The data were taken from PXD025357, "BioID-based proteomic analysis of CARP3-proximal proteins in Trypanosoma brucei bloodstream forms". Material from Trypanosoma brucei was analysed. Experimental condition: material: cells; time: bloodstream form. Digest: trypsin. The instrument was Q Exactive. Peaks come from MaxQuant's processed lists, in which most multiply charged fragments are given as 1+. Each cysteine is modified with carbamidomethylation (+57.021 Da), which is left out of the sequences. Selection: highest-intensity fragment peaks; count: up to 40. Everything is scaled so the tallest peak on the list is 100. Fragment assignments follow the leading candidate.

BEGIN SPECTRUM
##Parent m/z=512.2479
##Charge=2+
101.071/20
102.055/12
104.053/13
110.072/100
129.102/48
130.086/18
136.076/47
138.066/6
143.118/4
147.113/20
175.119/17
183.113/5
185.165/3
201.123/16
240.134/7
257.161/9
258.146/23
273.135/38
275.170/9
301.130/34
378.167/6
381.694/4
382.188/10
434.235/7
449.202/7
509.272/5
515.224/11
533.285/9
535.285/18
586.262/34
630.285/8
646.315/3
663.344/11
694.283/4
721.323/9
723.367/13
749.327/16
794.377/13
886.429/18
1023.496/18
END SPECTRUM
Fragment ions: 147.113 = y1, 275.170 = y2, 509.272 = y4, 723.367 = y6, 886.429 = y7, 301.130 = b2, 515.224 = b4, 586.262 = b5, 749.327 = b6, 129.102 = y1-H2O, 130.086 = y1-NH3, 257.161 = y2-H2O, 258.146 = y2-NH3, 382.188 = b3-H2O, 273.135 = a2, 1023.496 = precursor, 378.167 = internal-YVD, 449.202 = internal-YVDA, 101.071 = Imm-Q, 110.072 = Imm-H, 136.076 = Imm-Y
Potential peptides: {"HYVDAYQK": "firm"}
PTMs: none
Precursor mass error: -0.9 ppm
Share of listed intensity explained: 75%
Backbone bonds with an ion: 6 of 7
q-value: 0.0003
From protein: Intraflagellar transport protein 27 homolog (Tb927.3.5550, Q580S0)
Taxon: Trypanosoma brucei
Observed mass: 1022.481 Da
Order not fixed by the main ion series: V3-D4